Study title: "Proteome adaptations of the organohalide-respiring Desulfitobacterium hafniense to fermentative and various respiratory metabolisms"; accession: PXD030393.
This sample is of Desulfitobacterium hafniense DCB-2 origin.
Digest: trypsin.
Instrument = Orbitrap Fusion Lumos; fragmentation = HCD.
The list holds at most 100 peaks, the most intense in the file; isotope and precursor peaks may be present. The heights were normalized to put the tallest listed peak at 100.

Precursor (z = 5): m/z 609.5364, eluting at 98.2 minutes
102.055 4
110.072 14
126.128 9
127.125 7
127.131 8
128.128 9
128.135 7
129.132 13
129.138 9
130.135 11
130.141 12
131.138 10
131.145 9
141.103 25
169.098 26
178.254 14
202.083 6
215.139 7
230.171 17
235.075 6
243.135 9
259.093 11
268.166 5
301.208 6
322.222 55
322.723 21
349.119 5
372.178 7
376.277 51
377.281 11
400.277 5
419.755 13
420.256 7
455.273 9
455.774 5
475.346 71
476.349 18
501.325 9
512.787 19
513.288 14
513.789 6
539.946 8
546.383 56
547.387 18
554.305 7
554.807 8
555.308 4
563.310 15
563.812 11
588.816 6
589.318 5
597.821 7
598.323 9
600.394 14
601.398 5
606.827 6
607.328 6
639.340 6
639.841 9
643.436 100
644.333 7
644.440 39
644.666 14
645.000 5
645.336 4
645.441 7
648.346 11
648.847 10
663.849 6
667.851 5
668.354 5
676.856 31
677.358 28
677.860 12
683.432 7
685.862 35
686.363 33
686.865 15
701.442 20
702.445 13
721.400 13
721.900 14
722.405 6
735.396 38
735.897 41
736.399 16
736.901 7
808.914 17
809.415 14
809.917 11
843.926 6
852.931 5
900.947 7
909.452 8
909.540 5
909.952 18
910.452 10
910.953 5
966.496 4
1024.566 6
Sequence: (tmt)-AVTVTHADTSTGVM(ox)SNLEELVPAVK(tmt)
Match confidence: 99%
PTMs: a TMT 6/10/11-plex tag on the N-terminus, oxidation on M14 and a TMT 6/10/11-plex tag on K25; Precursor mass error: +4.7 ppm; Matched intensity: 87%; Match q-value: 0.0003; Species: Desulfitobacterium hafniense; Neutral mass: 3042.646 Da; Stretches of unproven order: T11-G12, S15-N16, L17-V21
Fragment ions: immonium E 102.055 | immonium H 110.072 | reporter ion 126.128 | reporter ion 127.125 | reporter ion 127.131 | reporter ion 128.128 | reporter ion 128.135 | reporter ion 129.132 | reporter ion 129.138 | reporter ion 130.135 | reporter ion 130.141 | reporter ion 131.138 | reporter ion 131.145 | int. PA-CO 141.103 | int. PA 169.098 | int. SN 202.083 | int. LE-CO 215.139 | cleaved tag 230.171 | int. M(ox)S 235.075 | int. LE 243.135 | int. EE 259.093 | int. VPA 268.166 | b1 301.208 | y4++ 322.222 | y4++ isotope 322.723 | int. M(ox)SN 349.119 | int. LEE 372.178 | y1 376.277 | y1 isotope 377.281 | b2 400.277 | b6++ 419.755 | b6++ isotope 420.256 | b7++ 455.273 | b7++ isotope 455.774 | y2 475.346 | y2 isotope 476.349 | b3 501.325 | b8++ 512.787 | b8++ isotope 513.288 | b8++ 2nd isotope 513.789 | y3 546.383 | y3 isotope 547.387 | b9-H2O++ 554.305 | b9-H2O++ isotope 554.807 | b9-H2O++ 2nd isotope 555.308 | b9++ 563.310 | b9++ isotope 563.812 | b10-H2O++ 597.821 | b10-H2O++ isotope 598.323 | b4 600.394 | b4 isotope 601.398 | b10++ 606.827 | b10++ isotope 607.328 | y4 643.436 | y4 isotope 644.440 | b11-H2O++ 648.346 | b11-H2O++ isotope 648.847 | b12-H2O++ 676.856 | b12-H2O++ isotope 677.358 | b12-H2O++ 2nd isotope 677.860 | b5-H2O 683.432 | b12++ 685.862 | b12++ isotope 686.363 | b12++ 2nd isotope 686.865 | b5 701.442 | b5 isotope 702.445 | b13++ 735.396 | b13++ isotope 735.897 | b13++ 2nd isotope 736.399 | b13++ 3rd isotope 736.901 | b14++ 808.914 | b14++ isotope 809.415 | b14++ 2nd isotope 809.917 | b16-NH3++ 900.947 | b16++ 909.452 | b7 909.540 | b8 1024.566